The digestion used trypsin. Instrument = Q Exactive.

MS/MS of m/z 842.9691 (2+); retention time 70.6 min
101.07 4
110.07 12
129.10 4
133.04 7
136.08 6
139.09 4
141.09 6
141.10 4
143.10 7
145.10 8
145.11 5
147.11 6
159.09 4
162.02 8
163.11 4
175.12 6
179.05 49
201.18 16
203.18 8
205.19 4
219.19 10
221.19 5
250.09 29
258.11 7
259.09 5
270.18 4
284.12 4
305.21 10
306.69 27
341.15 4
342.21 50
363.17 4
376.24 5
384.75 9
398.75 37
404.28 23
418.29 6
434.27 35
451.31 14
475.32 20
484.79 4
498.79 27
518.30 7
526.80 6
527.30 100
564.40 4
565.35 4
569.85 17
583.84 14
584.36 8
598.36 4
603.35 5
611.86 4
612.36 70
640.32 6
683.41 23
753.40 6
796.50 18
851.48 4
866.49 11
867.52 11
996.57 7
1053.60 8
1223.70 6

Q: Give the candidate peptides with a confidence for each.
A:
- [iTRAQ8plex]-VAHALAEGLGVIAC[Carbamidomethyl]	99%

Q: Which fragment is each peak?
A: 527.30 = b8++; 612.36 = b10++; 179.05 = y1; 250.09 = y2; 498.79 = b7++; 404.28 = b1; 683.41 = b4; 475.32 = b2; 796.50 = b5; 583.84 = b9++; 110.07 = immonium H; 867.52 = b6; 305.21 = tag ion; 1053.60 = b8; 518.30 = b8-H2O++; 133.04 = immonium C(cam); 258.11 = internal AEG; 996.57 = b7; 1223.70 = b10; 603.35 = b10-H2O++; 270.18 = internal LGV; 363.17 = y3

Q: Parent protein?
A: Triosephosphate isomerase (TPI1, P60174), residues 114 to 127.

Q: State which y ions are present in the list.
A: y1, y2 and y3.